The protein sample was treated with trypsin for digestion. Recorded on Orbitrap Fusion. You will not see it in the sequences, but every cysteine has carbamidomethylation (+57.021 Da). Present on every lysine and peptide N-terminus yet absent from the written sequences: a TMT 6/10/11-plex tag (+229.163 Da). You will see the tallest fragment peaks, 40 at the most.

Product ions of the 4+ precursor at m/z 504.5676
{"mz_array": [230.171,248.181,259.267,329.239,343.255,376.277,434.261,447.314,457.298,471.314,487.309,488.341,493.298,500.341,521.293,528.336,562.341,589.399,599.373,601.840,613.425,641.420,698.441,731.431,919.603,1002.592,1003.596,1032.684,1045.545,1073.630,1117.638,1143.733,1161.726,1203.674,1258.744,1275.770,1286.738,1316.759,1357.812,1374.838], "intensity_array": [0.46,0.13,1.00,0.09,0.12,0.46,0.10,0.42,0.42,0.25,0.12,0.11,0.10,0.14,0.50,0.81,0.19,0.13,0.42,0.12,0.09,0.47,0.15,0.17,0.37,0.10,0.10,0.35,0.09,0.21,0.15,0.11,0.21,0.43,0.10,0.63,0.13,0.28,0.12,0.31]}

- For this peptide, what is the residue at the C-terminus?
  Residue: lysine (K).

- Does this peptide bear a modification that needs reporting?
  Nope.

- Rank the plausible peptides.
  VQAIVNELKGEK (prob. 99%)

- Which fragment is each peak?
  230.171: cleaved tag
329.239: b1
376.277: y1
457.298: b2
487.309: y2-H2O
500.341: a3
528.336: b3
562.341: y3
613.425: a4
641.420: b4
919.603: y4
1032.684: y5
1161.726: y6
1258.744: y7-NH3
1275.770: y7
1357.812: y8-NH3
1374.838: y8